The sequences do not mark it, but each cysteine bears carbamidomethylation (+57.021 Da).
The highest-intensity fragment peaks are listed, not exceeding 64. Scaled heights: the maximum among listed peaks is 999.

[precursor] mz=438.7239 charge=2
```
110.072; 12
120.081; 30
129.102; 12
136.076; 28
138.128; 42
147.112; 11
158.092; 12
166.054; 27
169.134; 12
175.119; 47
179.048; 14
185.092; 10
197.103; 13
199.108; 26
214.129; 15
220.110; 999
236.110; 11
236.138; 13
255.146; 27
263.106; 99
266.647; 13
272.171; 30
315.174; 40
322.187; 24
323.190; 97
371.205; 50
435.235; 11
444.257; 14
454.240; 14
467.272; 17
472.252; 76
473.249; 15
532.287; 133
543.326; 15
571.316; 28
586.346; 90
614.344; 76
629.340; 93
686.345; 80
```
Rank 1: GRPVGFPM[+15.9949] (prob. 60%); else GRPVGFP[+15.9949]M (prob. 10%)
Fragment assignments, assuming the first:
```
110.072; 12 (?)
120.081; 30 (immonium F)
129.102; 12 (?)
136.076; 28 (?)
138.128; 42 (?)
147.112; 11 (?)
158.092; 12 (?)
166.054; 27 (y1)
169.134; 12 (?)
175.119; 47 (?)
179.048; 14 (?)
185.092; 10 (?)
197.103; 13 (b2-NH3)
199.108; 26 (y2-CH4SO)
214.129; 15 (b2)
220.110; 999 (?)
236.110; 11 (?)
236.138; 13 (?)
255.146; 27 (?)
263.106; 99 (y2)
266.647; 13 (?)
272.171; 30 (?)
315.174; 40 (?)
322.187; 24 (?)
323.190; 97 (?)
371.205; 50 (?)
435.235; 11 (?)
444.257; 14 (?)
454.240; 14 (?)
467.272; 17 (b5)
472.252; 76 (?)
473.249; 15 (?)
532.287; 133 (?)
543.326; 15 (?)
571.316; 28 (?)
586.346; 90 (a6)
614.344; 76 (b6)
629.340; 93 (?)
686.345; 80 (?)
```

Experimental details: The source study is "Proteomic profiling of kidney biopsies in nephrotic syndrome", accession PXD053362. The sample was obtained from Homo sapiens. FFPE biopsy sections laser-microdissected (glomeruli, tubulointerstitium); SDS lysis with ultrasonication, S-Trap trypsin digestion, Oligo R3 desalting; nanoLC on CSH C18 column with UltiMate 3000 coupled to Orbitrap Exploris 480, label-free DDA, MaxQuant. Sample conditions: material: laser-microdissected kidney biopsy tissue (FFPE); clinical group: idiopathic nephrotic syndrome. Peptides were generated by digestion with trypsin. MS/MS on Orbitrap Exploris 480, fragmentation by HCD.